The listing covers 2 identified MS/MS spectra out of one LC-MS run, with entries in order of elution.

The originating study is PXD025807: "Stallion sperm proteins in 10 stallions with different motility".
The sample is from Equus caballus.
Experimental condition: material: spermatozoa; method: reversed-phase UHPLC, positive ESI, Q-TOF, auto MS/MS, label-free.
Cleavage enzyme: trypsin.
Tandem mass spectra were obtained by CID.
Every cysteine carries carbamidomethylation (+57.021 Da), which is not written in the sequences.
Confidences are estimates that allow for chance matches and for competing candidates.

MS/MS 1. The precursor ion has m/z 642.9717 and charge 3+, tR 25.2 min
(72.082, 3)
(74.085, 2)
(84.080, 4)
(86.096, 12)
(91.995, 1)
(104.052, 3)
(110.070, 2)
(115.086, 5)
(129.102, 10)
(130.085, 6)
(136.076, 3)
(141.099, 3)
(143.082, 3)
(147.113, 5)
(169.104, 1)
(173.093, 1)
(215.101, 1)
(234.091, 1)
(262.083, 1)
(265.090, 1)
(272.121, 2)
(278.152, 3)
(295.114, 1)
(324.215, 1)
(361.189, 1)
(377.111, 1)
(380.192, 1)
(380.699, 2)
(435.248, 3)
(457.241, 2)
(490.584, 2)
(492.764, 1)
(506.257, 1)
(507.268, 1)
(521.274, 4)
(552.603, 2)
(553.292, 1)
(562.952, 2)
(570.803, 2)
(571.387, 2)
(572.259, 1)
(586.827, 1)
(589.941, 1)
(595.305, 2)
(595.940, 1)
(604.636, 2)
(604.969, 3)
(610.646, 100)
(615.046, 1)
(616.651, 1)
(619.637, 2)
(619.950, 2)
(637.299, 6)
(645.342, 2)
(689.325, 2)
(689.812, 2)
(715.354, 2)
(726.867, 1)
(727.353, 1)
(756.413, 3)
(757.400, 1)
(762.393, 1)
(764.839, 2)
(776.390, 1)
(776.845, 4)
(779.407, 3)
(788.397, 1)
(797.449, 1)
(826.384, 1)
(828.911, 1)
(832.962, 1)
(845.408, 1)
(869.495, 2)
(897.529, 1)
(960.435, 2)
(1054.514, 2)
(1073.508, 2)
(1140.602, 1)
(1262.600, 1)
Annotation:
72.082	immonium V
84.080	immonium K-NH3
86.096	immonium L/I
104.052	immonium M
110.070	immonium H
115.086	a2
129.102	y1-H2O
130.085	y1-NH3
136.076	immonium Y
143.082	b2
147.113	y1
272.121	b3
278.152	y2
380.192	int. LHE
435.248	y7²⁺
457.241	b5
492.764	y8²⁺
506.257	y4
521.274	y9²⁺
552.603	y14³⁺
570.803	y10²⁺
637.299	precursor-NH3³⁺
689.325	b7-H3PO4
715.354	y13-H3PO4²⁺
726.867	b14-H3PO4²⁺
756.413	y6
776.390	b15-H3PO4²⁺
779.407	y14-H3PO4²⁺
788.397	b8-H3PO4
845.408	b9-H3PO4
869.495	y7
960.435	b10-H3PO4
1073.508	b11-H3PO4
1140.602	y10
Candidate sequences:
#1 AAEKGYS[Phospho]VGDLLHEVMK [99%]
Mass error: -1.3 ppm
Matched intensity: 38%
Bond coverage: 11 of 16

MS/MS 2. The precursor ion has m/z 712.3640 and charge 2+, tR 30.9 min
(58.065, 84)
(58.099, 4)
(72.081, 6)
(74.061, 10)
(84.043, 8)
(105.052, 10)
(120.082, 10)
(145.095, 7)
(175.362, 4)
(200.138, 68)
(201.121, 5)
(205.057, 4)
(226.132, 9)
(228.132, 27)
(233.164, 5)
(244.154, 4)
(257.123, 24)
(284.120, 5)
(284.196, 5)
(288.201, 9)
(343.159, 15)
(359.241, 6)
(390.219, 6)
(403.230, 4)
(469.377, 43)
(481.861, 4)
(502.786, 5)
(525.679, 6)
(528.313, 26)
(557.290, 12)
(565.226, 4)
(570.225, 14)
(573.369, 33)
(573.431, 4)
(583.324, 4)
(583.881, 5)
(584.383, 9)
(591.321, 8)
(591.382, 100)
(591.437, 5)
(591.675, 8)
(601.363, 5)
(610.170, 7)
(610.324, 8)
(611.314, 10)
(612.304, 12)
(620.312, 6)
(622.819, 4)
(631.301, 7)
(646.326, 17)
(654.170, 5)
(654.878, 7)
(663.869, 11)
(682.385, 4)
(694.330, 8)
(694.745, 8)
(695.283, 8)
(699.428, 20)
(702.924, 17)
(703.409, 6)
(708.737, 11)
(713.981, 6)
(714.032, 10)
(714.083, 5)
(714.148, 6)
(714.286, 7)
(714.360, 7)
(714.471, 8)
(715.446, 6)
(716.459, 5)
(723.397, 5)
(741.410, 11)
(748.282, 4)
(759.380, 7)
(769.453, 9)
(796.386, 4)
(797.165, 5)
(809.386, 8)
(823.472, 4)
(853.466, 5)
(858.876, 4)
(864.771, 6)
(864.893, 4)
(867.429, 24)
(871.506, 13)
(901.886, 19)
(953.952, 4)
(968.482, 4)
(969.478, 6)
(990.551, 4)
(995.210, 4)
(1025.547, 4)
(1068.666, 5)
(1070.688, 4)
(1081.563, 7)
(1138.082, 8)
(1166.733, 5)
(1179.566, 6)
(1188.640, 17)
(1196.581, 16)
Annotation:
74.061	immonium T
200.138	a2
228.132	b2
288.201	y2
343.159	b3
403.230	y3
557.290	b5
570.225	y4
610.324	b6-H2O
646.326	y11-H2O²⁺
723.397	b7-H2O
741.410	b7
769.453	y7-H3PO4
796.386	y6
867.429	y7
968.482	y8
1081.563	y9
1179.566	y10-NH3
1196.581	y10
Candidate sequences:
#1 NIDLTAIIS[Phospho]DLR [98%]
Mass error: +1.0 ppm
Matched intensity: 25%
Bond coverage: 9 of 11